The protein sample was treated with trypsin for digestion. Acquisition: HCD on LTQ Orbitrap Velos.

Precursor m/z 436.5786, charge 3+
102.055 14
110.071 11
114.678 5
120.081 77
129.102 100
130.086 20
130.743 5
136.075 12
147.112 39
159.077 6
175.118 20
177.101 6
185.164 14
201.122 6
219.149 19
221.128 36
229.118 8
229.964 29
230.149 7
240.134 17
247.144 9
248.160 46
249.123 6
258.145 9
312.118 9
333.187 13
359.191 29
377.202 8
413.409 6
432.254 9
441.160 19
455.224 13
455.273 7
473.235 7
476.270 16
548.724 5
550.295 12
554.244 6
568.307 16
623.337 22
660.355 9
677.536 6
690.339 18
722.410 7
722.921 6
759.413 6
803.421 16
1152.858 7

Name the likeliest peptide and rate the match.
1. ENKTIVFVETK (prob. 0.98)

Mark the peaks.
ion	m/z
y1	147.112
y2	248.160
y3	377.202
y4	476.270
y5	623.337
y6	722.410
b4	473.235
y1-H2O	129.102
y1-NH3	130.086
y2-H2O	230.149
y3-H2O	359.191
b4-H2O	455.224
b5-H2O	568.307
a1	102.055
internal VE-CO	201.122
internal VF-CO	219.149
internal VE	229.118
internal VF	247.144
Imm-F	120.081

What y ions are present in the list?
y1, y2, y3, y4, y5 and y6.